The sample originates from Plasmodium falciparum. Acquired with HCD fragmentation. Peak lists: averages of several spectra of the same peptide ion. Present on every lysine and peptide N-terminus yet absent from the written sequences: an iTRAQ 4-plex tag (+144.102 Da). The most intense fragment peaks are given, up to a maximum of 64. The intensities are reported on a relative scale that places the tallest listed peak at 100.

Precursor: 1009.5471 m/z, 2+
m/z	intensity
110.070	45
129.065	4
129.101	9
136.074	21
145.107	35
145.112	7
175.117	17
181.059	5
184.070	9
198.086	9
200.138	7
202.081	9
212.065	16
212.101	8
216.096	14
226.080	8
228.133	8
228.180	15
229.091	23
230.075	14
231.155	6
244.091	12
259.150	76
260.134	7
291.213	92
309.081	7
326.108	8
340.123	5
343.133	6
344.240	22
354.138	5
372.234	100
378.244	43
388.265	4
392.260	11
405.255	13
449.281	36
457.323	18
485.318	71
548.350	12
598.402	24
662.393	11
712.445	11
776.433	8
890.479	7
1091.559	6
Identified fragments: 145.107 cleaved tag; 184.070 int(NS-18); 198.086 int(NT-18); 200.138 int(LN-28); 202.081 int(NS); 216.096 int(NT); 228.133 int(LN); 229.091 int(NN); 231.155 a1; 259.150 b1; 291.213 y1; 343.133 int(NNN); 344.240 a2; 372.234 b2; 378.244 y2; 449.281 y3; 457.323 a3; 485.318 b3; 548.350 y4; 598.402 b4; 662.393 y5; 712.445 b5; 776.433 y6; 890.479 y7; 1091.559 y9
ID: NIILNTNSNNNNVASK
How sure: confident, 99%
Modified residues: only the fixed ones
Calculated mass: 2017.0796 Da
Residues whose order the peaks leave open: T6-N7, S8-N9